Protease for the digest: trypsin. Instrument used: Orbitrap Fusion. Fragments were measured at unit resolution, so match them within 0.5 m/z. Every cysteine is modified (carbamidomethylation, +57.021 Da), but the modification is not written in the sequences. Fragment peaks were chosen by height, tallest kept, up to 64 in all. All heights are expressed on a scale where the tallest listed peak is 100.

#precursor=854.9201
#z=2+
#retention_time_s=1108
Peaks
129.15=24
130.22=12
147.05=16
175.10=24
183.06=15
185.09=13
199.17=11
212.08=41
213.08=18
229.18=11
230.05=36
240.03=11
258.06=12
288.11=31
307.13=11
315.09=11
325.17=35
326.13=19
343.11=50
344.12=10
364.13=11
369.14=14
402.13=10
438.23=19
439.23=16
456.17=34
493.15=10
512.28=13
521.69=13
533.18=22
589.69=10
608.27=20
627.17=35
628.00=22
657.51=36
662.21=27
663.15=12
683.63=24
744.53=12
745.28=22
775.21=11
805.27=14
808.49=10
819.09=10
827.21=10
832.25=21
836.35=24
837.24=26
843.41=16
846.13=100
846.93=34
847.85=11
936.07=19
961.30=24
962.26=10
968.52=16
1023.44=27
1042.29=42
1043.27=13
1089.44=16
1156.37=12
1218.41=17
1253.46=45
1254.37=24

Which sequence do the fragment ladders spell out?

The precursor sits at m/z 854.9201 with charge 2+, so the neutral mass is 1707.826 Da.

The y ions, taken from the C-terminus, build up from water plus a proton (19.018):
y1 147.05: +128.03 = K/Q
y3 364.13: +217.08 = a gap that fits C(+57.02) + G (order open)
y4 493.15: +129.02 = E
y5 608.27: +115.12 = D
y6 745.28: +137.01 = H
y7 832.25: +86.97 = S
y9 1042.29: +210.04 = a gap that fits L/I + P (order open)
y10 1156.37: +114.08 = N
y11 1253.46: +97.09 = P
Intact peptide (MH+) less the final y ion: 455.37 = a gap, not read here

b ions: N-terminus first, starting mass one proton (1.007):
b2 230.05: +229.04 = a gap that fits D + N, or K/Q + T (order open)
b3 343.11: +113.06 = L/I
b4 456.17: +113.06 = L/I

Reading, N- to C-terminus: [gap 229.04]LLPN[gap 210.04]SHDE[gap 217.08](K/Q) (unresolved stretches are given as masses). L is written for L/I.

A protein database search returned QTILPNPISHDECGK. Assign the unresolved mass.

Gap 229.04 -> QT (229.106)
Gap 210.04 -> PI (210.137)
Gap 217.08 -> C[Carbamidomethyl]G (217.052)
The peptide's calculated mass is 1707.825 Da.

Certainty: 98%
Annotated peaks: 846.13 (precursor-H2O²⁺), 343.11 (b3), 1253.46 (y11), 1042.29 (y9), 212.08 (b2-H2O), 230.05 (b2), 627.17 (y11²⁺), 325.17 (b3-H2O), 456.17 (b4), 1254.37 (y11+i), 745.28 (y6), 832.25 (y7), 608.27 (y5), 438.23 (b4-H2O), 147.05 (y1), 521.69 (y9²⁺), 1043.27 (y9+i), 1156.37 (y10), 364.13 (y3), 315.09 (a3), 493.15 (y4)